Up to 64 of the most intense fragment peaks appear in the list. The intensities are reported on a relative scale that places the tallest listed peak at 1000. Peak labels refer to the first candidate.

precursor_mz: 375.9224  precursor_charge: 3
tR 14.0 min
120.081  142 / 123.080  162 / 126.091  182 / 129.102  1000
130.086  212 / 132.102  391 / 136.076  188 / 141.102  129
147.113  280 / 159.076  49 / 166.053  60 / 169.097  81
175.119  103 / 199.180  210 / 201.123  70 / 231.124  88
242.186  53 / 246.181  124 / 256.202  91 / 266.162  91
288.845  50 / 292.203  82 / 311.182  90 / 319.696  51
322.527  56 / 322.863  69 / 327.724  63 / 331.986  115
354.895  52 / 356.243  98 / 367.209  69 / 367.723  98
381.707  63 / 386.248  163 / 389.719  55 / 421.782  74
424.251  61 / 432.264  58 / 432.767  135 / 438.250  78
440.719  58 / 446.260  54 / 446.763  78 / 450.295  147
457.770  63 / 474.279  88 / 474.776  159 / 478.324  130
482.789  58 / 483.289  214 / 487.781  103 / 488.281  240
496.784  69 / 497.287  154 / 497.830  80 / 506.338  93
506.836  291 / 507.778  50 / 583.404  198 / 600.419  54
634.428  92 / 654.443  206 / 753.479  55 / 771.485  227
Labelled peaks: 147.113 -> y1 | 246.181 -> y2 | 506.338 -> y4 | 634.428 -> y5 | 771.485 -> y6 | 386.248 -> y6^2 | 450.295 -> y7^2 | 506.836 -> y8^2 | 129.102 -> y1-18 | 130.086 -> y1-17 | 199.180 -> a2 | 120.081 -> F immonium
Possible sequences:
* LLKHKFIVK: 0.99
Mods: none
Elemental formula: C56H96N14O10
Calculated mass: 1124.7434 Da
Precursor mass error: +1.8 ppm
Share of listed intensity explained: 36%
Backbone bonds with an ion: 7 of 8
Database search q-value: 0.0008
Protein match: Serine/threonine-protein kinase 26 (STK26, Q9P289)
Location: 268-276
Protein's organism: Homo sapiens
Observed mass: 1124.745 Da
Residues the ladder does not order: F6-I7

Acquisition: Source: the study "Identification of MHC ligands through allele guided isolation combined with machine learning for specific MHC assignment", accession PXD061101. Species sampled: Homo sapiens. The study tests how the acetonitrile concentration used to elute MHC class I ligands from C18 cartridges changes which ligands are recovered, including modified peptides and allele-specific ligands. Immunoprecipitated MHC eluates from one cell line lysate were split and eluted with 5%, 20%, 35%, 50% acetonitrile or a sequential mix. The data also support a new MHC class I ligand prediction algorithm. Recorded for this sample: strain: LP-1; material: cell line MHC class I immunopeptides; extract: 35% acetonitrile C18 elution. No protease step here; the peptides were measured undigested. Spectra were recorded on Q Exactive using HCD fragmentation.